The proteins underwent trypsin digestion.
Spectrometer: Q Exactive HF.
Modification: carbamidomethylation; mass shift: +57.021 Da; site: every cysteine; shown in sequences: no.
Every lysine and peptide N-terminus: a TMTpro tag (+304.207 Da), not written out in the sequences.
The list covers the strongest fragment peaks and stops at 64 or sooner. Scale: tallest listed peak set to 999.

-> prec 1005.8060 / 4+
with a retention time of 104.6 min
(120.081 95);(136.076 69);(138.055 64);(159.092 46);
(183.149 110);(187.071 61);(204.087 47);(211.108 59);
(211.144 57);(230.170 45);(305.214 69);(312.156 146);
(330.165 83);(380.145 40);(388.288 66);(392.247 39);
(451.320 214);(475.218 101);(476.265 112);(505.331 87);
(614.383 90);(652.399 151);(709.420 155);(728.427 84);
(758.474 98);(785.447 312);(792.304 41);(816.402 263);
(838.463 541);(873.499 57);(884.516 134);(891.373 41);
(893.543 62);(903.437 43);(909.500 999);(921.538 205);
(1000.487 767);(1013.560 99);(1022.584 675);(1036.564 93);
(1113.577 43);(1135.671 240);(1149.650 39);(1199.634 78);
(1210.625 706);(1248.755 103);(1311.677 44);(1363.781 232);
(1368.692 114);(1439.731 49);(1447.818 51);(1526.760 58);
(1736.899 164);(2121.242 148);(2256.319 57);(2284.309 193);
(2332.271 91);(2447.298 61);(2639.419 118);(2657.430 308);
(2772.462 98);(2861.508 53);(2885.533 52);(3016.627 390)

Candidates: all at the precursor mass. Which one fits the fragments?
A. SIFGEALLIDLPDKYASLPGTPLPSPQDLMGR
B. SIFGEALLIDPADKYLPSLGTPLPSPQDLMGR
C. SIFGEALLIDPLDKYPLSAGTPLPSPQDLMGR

Selected: C, SIFGEALLIDPLDKYPLSAGTPLPSPQDLMGR. Ion types: b and y; matched: 26 for A, 21 for B and 28 for C.

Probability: 99%
Matched peaks: 909.500 = b(6); 1000.487 = y(9); 1210.625 = y(11); 1022.584 = b(7); 838.463 = b(5); 2657.430 = y(22); 816.402 = y(7); 1135.671 = b(8); 1363.781 = b(10); 921.538 = int. PLDKY; 2284.309 = b(15); 1736.899 = y(17); 709.420 = b(4); 652.399 = b(3); 2121.242 = b(14); 2639.419 = y(22)-H2O; 1368.692 = y(13); 476.265 = y(4); 183.149 = int. PL-CO; 1248.755 = b(9); 2772.462 = y(23); 758.474 = int. PLDK; 120.081 = imm(F); 2332.271 = y(19); 505.331 = b(2); 136.076 = imm(Y); 305.214 = whole tag; 2447.298 = y(20); 187.071 = int. GE; 1526.760 = y(15); 2256.319 = a(15); 211.144 = int. PL; 2885.533 = y(24); 1439.731 = y(14); 1311.677 = y(12); 1113.577 = y(10); 903.437 = y(8); 392.247 = b(1)